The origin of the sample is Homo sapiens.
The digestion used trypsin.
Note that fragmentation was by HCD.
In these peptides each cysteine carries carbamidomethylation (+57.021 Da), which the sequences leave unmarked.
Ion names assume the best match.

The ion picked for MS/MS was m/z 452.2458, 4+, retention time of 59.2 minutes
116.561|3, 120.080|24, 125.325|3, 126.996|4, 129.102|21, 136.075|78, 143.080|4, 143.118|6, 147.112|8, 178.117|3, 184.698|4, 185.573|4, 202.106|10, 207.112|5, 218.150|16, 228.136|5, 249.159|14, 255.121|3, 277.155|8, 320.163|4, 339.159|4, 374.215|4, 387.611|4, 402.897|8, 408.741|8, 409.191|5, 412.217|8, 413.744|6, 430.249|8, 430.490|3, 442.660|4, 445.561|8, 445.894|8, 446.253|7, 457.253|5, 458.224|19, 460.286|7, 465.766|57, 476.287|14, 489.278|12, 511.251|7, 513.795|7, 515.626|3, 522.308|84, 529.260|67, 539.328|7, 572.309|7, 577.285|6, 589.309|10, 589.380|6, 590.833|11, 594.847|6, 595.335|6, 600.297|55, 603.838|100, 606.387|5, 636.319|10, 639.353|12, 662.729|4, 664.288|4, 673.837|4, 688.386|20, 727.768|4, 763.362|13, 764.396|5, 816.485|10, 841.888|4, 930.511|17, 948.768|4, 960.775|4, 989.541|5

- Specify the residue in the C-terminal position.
  Lysine (K)

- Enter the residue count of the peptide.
  A total of 16 residues.

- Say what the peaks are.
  [(147.112, "y1 +K"), (218.150, "y2 +A"), (688.386, "y6"), (816.485, "y7 +K"), (408.741, "y7++"), (465.766, "y8++ +N"), (522.308, "y9++ +L"), (603.838, "y10++ +Y"), (402.897, "y10+++"), (639.353, "y11++ +A"), (458.224, "b4"), (529.260, "b5 +A"), (600.297, "b6 +A"), (763.362, "b7 +Y"), (129.102, "y1-H2O"), (457.253, "y8-NH3++"), (513.795, "y9-NH3++"), (511.251, "b5-H2O"), (143.080, "int(AA)"), (228.136, "int(LN)"), (249.159, "int(YL-CO)"), (277.155, "int(YL)"), (136.075, "Imm-Y")]

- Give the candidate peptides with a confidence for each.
  KDVDAAYLNKVELEAK
Probability: 99%